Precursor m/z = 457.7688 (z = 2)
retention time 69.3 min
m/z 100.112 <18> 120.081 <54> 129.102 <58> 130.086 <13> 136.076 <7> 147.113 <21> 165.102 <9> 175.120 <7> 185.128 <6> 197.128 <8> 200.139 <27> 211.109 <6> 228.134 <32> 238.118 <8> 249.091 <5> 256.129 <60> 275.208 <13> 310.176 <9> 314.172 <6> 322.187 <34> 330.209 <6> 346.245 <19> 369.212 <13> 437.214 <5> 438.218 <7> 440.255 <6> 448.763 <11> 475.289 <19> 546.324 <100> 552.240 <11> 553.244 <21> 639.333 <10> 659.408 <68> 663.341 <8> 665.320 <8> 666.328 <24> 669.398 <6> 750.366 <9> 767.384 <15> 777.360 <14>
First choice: [+27.9949]-NLLAEAKK, 85%
Modified residues: formylation on the N-terminus
Molecular formula: C40H71N11O13
Error: -0.3 ppm
Explained intensity: 62%
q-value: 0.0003
Observed mass: 913.523 Da
Stretches of unproven order: N1-L2
Labelled peaks: 129.10 = y1-H2O, 130.09 = y1-NH3, 147.11 = y1, 185.13 = int LA, 200.14 = int AK, 228.13 = a2, 238.12 = b2-H2O, 256.13 = b2, 275.21 = y2, 314.17 = int LAE, 330.21 = y6^2, 346.25 = y3, 369.21 = b3, 440.26 = b4, 448.76 = parent-H2O^2, 475.29 = y4, 546.32 = y5, 659.41 = y6

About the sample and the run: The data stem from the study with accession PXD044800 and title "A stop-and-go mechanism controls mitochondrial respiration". The sample originates from Saccharomyces cerevisiae. Experimental condition: material: mitochondria. Peptides were generated by digestion with trypsin. Data acquired on Orbitrap Exploris 480.